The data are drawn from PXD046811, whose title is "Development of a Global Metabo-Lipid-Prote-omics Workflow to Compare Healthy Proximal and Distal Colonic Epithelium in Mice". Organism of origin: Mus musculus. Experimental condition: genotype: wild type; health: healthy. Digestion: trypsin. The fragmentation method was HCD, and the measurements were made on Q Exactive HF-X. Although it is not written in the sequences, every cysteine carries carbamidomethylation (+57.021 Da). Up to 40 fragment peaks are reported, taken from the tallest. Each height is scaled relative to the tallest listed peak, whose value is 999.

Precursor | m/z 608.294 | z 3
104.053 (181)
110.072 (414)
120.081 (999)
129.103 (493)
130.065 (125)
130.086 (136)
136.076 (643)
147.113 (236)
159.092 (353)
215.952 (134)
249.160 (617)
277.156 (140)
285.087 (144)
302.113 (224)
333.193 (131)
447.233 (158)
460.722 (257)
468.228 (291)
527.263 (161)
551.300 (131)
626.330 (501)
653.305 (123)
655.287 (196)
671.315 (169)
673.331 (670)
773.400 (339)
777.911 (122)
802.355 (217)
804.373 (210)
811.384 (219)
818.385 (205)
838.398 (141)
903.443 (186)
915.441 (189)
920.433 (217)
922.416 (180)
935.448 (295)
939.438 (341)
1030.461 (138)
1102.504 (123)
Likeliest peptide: HFELVFM(ox)VMPEHYK (prob. 0.99)
Formula: C86H123N19O21S2
Calculated monoisotopic mass: 1821.8582 Da
Explained intensity: 54%
Cleavages seen: 8 of 13
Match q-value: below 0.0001
Precursor neutral mass: 1821.860 Da
Residues whose order the peaks leave open: H1-L4, P10-E11, H12-Y13
What each peak is:
120.081: Imm-F
673.331: y5
136.076: Imm-Y
626.330: b5
129.103: y1-H2O
110.072: Imm-H
773.400: b6
460.722: b7++
147.113: y1
920.433: b7
804.373: y6
903.443: y7
104.053: Imm-M
527.263: b4
447.233: y3
130.086: y1-NH3
Likely also present: WDLFACNYK (2+), giving b2 302.113, y5 655.287, y6 802.355, y7 915.441, y8 1030.461